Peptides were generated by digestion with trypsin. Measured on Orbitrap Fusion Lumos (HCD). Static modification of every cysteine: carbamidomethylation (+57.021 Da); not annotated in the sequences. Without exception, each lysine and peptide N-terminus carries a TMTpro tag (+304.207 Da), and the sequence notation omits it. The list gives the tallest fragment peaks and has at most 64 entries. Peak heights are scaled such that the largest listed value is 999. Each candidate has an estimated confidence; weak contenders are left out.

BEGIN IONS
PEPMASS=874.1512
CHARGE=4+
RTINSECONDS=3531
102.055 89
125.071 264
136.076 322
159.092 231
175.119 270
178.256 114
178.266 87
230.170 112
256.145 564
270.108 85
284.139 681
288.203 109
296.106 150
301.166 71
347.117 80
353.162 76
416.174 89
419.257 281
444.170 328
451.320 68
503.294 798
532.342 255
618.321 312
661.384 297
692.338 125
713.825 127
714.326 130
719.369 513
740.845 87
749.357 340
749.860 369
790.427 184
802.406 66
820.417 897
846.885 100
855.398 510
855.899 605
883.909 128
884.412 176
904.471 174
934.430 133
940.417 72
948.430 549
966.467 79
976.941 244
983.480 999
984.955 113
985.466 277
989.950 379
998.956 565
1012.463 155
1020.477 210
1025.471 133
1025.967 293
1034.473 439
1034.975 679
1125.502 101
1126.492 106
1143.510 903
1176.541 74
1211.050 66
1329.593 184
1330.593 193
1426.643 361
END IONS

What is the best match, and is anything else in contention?
1. NLEENYCRNPDGETAPWCYTTDSQLR 99%

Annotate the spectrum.
y1 (175.119), y2 (288.203), y4 (503.294), y5 (618.321), y6 (719.369), y7 (820.417), y8 (983.480), y9 (1143.510), y10 (1329.593), y11 (1426.643), y11++ (713.825), b1 (419.257), b2 (532.342), b3 (661.384), b4 (790.427), b5 (904.471), b8++ (692.338), b9++ (749.357), b11++ (855.398), b12++ (883.909), b13++ (948.430), b14++ (998.956), b15++ (1034.473), y7-H2O (802.406), y9-H2O (1125.502), y9-NH3 (1126.492), b9-NH3++ (740.845), b11-NH3++ (846.885), b14-H2O++ (989.950), b15-H2O++ (1025.471), b15-NH3++ (1025.967), PW-CO internal (256.145), PDG internal (270.108), PW internal (284.139), WC internal (347.117), PWC internal (444.170), immonium E (102.055), immonium Y (136.076), immonium W (159.092), y11++ iso1 (714.326), b9++ iso1 (749.860), b11++ iso1 (855.899), b12++ iso1 (884.412), b15++ iso1 (1034.975), y10 iso1 (1330.593)

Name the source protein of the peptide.
Plasminogen (Plg, P20918), residues 318 to 343.